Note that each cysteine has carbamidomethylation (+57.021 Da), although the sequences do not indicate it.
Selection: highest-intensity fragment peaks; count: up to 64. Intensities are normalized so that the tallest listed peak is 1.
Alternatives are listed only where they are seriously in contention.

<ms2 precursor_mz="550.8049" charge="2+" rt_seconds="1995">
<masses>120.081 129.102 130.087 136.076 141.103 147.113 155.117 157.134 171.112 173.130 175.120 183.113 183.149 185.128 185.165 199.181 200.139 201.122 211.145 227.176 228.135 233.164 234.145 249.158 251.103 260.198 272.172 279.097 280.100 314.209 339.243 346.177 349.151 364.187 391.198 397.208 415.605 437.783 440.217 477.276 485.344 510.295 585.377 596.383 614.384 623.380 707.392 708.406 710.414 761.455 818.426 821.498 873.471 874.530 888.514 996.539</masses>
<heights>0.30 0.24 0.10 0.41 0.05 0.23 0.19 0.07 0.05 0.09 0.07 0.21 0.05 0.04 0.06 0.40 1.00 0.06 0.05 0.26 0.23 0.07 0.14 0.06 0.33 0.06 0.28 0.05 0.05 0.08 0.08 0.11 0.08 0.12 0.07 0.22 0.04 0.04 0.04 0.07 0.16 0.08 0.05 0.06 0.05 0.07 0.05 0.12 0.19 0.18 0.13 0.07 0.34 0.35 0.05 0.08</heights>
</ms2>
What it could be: {"NLYSLLYSK": "confident, 99%"}
Elemental formula: C52H81N11O15
Calculated monoisotopic mass: 1099.5914 Da
Matched intensity: 45%
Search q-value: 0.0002
Order not fixed by the main ion series: N1-L2
Interpreted peaks: 200.14 is a(2), 136.08 is imm(Y), 873.47 is y(7), 129.10 is y(1)-18, 147.11 is y(1), 228.14 is b(2), 397.21 is y(3), 710.41 is y(6), 234.15 is y(2), 364.19 is internal LYS, 346.18 is internal LYS-18, 130.09 is y(1)-17, 314.21 is internal SLL, 510.30 is y(4), 623.38 is y(5), 391.20 is b(3)

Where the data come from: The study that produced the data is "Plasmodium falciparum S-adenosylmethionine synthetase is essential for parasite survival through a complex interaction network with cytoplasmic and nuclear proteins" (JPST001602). Sample details: organism: Plasmodium falciparum; strain: NF54; extract: streptavidin pull-down of biotinylated proteins; method: nanoLC-MS/MS Orbitrap Exploris 480 DDA positive mode. The enzyme used for digestion was trypsin. Fragmentation technique: HCD.